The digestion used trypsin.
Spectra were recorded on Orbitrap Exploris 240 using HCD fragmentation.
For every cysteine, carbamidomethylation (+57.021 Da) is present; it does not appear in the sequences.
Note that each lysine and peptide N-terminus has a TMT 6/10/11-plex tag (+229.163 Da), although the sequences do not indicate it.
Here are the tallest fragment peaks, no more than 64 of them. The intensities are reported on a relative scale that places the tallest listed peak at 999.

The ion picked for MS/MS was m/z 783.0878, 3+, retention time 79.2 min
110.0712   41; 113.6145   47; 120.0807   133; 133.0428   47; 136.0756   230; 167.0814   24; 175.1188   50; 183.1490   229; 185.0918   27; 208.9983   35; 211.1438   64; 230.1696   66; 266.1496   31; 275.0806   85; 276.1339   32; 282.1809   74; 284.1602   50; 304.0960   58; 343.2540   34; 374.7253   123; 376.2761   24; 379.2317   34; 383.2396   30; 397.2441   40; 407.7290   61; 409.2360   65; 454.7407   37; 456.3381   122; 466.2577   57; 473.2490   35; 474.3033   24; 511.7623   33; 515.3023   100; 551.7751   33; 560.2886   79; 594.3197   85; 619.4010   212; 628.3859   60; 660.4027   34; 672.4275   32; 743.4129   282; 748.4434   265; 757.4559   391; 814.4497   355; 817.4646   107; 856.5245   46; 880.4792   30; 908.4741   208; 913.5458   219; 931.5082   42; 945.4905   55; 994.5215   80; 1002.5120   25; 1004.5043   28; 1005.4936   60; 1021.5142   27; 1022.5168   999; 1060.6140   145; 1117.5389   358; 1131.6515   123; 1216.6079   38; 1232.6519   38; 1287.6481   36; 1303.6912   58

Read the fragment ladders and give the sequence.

For the precursor at m/z 783.0878 in charge state 3+, the neutral mass is 2346.242 Da.

y-ion series, C-terminus onward, starting at 19.018 (water plus a proton):
y1 175.1188: +156.1010 = R
y? 474.3033: +299.1845 = residues left unassigned
y? 660.4027: +186.0994 = a gap that could be S + V
y? 757.4559: +97.0532 = P
y? 856.5245: +99.0686 = V
y? 913.5458: +57.0213 = G
y? 1060.6140: +147.0682 = F
y? 1131.6515: +71.0375 = A
MH+ exceeds the last y ion by 1215.60, corresponding to residues left unassigned

b ladder, starting at 1.007 for a proton, read from the N-terminus:
b? 515.3023: +514.2950 = a gap that could be E + R, or V + W, after taking off the terminal +229.16
b? 628.3859: +113.0836 = L/I
b? 743.4129: +115.0270 = D
b? 814.4497: +71.0368 = A
b? 945.4905: +131.0408 = M
b? 1002.5120: +57.0215 = G
b? 1117.5389: +115.0269 = D
b? 1216.6079: +99.0690 = V
b? 1287.6481: +71.0402 = A

Partial sequence: <514.2950>LDAMGDVAFGVP<186.0994><299.1845>R. I and L are not distinguished.

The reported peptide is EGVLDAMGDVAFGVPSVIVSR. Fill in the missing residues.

514.2950 Da is (+229.16)-EGV, whose residues add up to 514.295.
186.0994 Da is SV, whose residues add up to 186.100.
299.1845 Da is IVS, whose residues add up to 299.185.
The peptide's calculated mass is 2346.246 Da.

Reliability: 0.99
Interpreted peaks: 175.12: y1+, 474.30: y4+, 660.40: y6+, 757.46: y7+, 379.23: y7++, 856.52: y8+, 913.55: y9+, 1060.61: y10+, 1131.65: y11+, 515.30: b3+, 628.39: b4+, 743.41: b5+, 814.45: b6+, 945.49: b7+, 1002.51: b8+, 1117.54: b9+, 1216.61: b10+, 1287.65: b11+, 908.47: y18-NH3++, 167.08: internal PS-H2O, 185.09: internal PS, 266.15: internal VPS-H2O, 276.13: internal AFG, 284.16: internal VPS, 304.10: internal MGD, 397.24: internal PSVI, 120.08: imm. F, 230.17: cleaved tag